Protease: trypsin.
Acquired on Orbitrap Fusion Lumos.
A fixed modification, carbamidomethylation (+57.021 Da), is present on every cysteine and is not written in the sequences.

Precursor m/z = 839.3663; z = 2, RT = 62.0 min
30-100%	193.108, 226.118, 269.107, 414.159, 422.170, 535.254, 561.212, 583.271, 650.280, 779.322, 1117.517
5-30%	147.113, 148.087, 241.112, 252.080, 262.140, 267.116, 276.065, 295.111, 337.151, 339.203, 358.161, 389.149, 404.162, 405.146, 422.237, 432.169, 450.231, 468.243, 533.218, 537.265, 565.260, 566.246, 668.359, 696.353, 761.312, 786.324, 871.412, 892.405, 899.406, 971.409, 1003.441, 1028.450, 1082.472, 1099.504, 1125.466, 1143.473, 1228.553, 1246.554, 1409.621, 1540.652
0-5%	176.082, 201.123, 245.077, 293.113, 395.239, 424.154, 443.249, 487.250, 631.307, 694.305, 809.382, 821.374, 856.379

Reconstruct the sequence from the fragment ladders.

Precursor m/z 839.3663 at 2+ works out to 1676.718 Da neutral mass.

y series (read from the C-terminus; start 19.018, water plus a proton):
y1 147.113: +128.095 = K
y2 262.140: +115.027 = D
y3 422.170: +160.030 = C(+57.02)
y4 535.254: +113.084 = L/I
y5 650.280: +115.026 = D
y6 779.322: +129.042 = E
y7 892.405: +113.083 = L/I
y9 1117.517: +225.112 = possibly P + Q
y10 1246.554: +129.037 = E
y11 1409.621: +163.067 = Y
y12 1540.652: +131.031 = M
From the last y ion up to MH+: 137.07 = H

b series read N-terminus first; origin at a proton (1.007):
b2 269.107: +268.100 = possibly H + M
b3 432.169: +163.062 = Y
b4 561.212: +129.043 = E
b6 786.324: +225.112 = possibly P + Q
b7 899.406: +113.082 = L/I
b8 1028.450: +129.044 = E
b9 1143.473: +115.023 = D

Putting the steps together: HMYE[gap 225.112]LEDLCDK. This is not a full sequence. I and L are not distinguished.

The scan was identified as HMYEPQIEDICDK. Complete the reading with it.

225.112 = PQ (calculated 225.111)
Whole peptide: calculated 1676.717 Da, measured 1676.718.

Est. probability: 99%
Fragment ions:
  147.113 y1
  226.118 int PQ
  241.112 a2
  245.077 int ED
  262.140 y2
  267.116 int MY-CO
  269.107 b2
  276.065 int CD
  293.113 int YE
  295.111 int MY
  339.203 int PQI
  358.161 int IED
  389.149 int DIC
  404.162 y3-H2O
  405.146 y3-NH3
  414.159 b3-H2O
  422.170 y3
  424.154 int MYE
  432.169 b3
  468.243 int EPQI
  533.218 a4
  535.254 y4
  561.212 b4
  583.271 int PQIED
  650.280 y5
  696.353 int PQIEDI
  761.312 y6-H2O
  779.322 y6
  786.324 b6
  871.412 a7
  892.405 y7
  899.406 b7
  1003.441 y8-NH3
  1028.450 b8
  1099.504 y9-H2O
  1117.517 y9
  1125.466 b9-H2O
  1143.473 b9
  1228.553 y10-H2O
  1246.554 y10
  1409.621 y11
  1540.652 y12